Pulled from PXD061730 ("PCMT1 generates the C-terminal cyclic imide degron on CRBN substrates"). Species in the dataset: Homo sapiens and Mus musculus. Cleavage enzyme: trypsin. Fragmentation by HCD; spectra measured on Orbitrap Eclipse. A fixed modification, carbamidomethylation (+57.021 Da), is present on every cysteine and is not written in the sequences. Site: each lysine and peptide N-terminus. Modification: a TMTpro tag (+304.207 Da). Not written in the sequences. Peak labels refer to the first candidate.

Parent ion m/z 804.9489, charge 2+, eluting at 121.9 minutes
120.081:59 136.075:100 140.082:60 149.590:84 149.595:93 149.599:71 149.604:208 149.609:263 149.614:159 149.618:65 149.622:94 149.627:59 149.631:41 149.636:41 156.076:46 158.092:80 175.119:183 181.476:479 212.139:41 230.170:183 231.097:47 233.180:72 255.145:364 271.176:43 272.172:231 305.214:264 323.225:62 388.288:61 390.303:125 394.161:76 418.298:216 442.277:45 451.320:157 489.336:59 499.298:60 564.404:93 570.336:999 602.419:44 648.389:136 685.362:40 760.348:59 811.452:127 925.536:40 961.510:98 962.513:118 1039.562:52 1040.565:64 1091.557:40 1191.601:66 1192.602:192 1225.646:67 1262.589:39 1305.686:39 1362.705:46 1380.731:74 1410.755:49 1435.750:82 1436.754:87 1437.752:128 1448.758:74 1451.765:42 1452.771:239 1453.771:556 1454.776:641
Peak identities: 136.075 = imm(Y), 158.092 = y1-NH3, 175.119 = y1, 255.145 = y2-NH3, 272.172 = y2, 305.214 = cleaved tag, 390.303 = a1, 394.161 = int(TQ(deam)Y), 418.298 = b1, 442.277 = y4, 499.298 = y5, 570.336 = y6, 648.389 = b3, 685.362 = y7, 811.452 = b4, 961.510 = y9, 962.513 = y9 M+1, 1039.562 = b6, 1040.565 = b6 M+1, 1191.601 = y11
Best match: ITQ(deam)YLDAGGIPR
Confidence: almost certain
Elemental formula: C66[13C]7H118N16[15N]2O22; Monoisotopic mass: 1607.8844 Da; Explained intensity: 40%; Cleavages seen: 9 of 11; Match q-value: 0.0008; Stretches of unproven order: T2-Q3, G9-I10